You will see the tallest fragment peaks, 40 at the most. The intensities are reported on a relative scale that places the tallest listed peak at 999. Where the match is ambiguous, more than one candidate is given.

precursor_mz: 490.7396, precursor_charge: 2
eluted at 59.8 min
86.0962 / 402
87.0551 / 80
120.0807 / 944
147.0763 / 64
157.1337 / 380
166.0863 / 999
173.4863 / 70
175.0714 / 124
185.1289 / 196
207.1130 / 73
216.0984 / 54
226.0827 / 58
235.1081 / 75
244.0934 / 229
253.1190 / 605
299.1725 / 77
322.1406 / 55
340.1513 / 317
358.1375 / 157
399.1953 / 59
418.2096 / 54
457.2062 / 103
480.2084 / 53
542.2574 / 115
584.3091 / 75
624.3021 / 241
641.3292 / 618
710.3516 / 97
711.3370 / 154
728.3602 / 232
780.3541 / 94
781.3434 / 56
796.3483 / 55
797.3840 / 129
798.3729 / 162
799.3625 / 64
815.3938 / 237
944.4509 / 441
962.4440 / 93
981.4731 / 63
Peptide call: ALNENVSSF, 0.99
Modified residues: none; Chemical formula: C42H65N11O16; Theoretical neutral mass: 979.4611 Da; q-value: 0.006; Protein: UV radiation resistance-associated gene protein (UVRAG, Q9P2Y5); Location: 682-690; Protein's organism: Homo sapiens; Residues whose order the peaks leave open: A1-L2, E4-N5
Fragment assignments: imm. L/I = 86.0962; imm. N = 87.0551; imm. F = 120.0807; internal-SS-CO = 147.0763; a2 = 157.1337; y1 = 166.0863; internal-SS = 175.0714; b2 = 185.1289; internal-NE-CO = 216.0984; internal-NE-H2O = 226.0827; y2-H2O = 235.1081; internal-NE = 244.0934; y2 = 253.1190; b3 = 299.1725; y3-H2O = 322.1406; y3 = 340.1513; internal-NEN = 358.1375; internal-NENV = 457.2062; b5 = 542.2574; b6-NH3 = 624.3021; b6 = 641.3292; b7-H2O = 710.3516; b7-NH3 = 711.3370; b7 = 728.3602; y7 = 796.3483; b8-H2O = 797.3840; b8-NH3 = 798.3729; b8 = 815.3938

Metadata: The material is from Homo sapiens. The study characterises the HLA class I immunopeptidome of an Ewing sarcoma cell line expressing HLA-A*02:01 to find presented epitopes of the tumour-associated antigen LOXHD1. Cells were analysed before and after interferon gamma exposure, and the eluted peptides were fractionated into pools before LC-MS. Sample details: run type: fraction series; strain: SK-N-MC expressing HLA-A*02:01; material: cells; health: Ewing sarcoma; treatment: untreated; extract: HLA class I peptides (bb7.2 immunoprecipitation); fraction: 7. Enzyme: none (no digestion step). Mass spectrometer: Orbitrap Fusion.